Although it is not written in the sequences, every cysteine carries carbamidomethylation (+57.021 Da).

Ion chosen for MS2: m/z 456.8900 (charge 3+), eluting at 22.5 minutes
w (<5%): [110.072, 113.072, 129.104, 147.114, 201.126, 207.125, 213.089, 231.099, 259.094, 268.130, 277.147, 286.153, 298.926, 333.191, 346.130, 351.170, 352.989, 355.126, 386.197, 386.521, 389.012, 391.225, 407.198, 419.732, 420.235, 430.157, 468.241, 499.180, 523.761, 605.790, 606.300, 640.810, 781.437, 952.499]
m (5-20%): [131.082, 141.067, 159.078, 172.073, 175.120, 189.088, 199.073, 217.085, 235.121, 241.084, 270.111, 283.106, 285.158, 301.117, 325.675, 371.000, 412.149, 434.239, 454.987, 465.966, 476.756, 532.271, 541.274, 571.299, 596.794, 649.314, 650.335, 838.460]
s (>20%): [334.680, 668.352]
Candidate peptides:
1. ASEENGLPHTSAR - 0.99
Modifications: none
Formula: C55H89N19O22
Calculated mass: 1367.6430 Da
Mass error: +3.8 ppm
Bonds covered: 11 of 12
Protein match: Short transient receptor potential channel 4-associated protein (TRPC4AP, Q8TEL6)
Taxon: Homo sapiens
Neutral mass: 1367.648 Da
Residues whose order the peaks leave open: S11-A12
Ion assignments: 110.07 is imm(H), 131.08 is a2, 141.07 is b2-H2O, 159.08 is b2, 172.07 is int(NG), 175.12 is y1, 189.09 is int(TS), 199.07 is int(SE-H2O), 207.13 is int(PH-CO), 217.09 is int(SE), 231.10 is int(EE-CO), 235.12 is int(PH), 241.08 is int(EE-H2O), 259.09 is int(EE), 270.11 is b3-H2O, 277.15 is y5-H2O++, 283.11 is int(ENG-H2O), 285.16 is int(NGL), 286.15 is y5++, 301.12 is int(ENG), 325.68 is y6-H2O++, 333.19 is y3, 334.68 is y6++, 346.13 is int(SEE), 391.23 is y7++, 419.73 is y8++, 430.16 is int(EENG), 434.24 is y4, 468.24 is y9-NH3++, 476.76 is y9++, 532.27 is y10-H2O++, 541.27 is y10++, 571.30 is y5, 596.79 is y11-H2O++, 649.31 is y12++, 650.34 is y6-H2O, 668.35 is y6, 781.44 is y7, 838.46 is y8, 952.50 is y9

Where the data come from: Taxonomy: Homo sapiens. Dissociation method: HCD.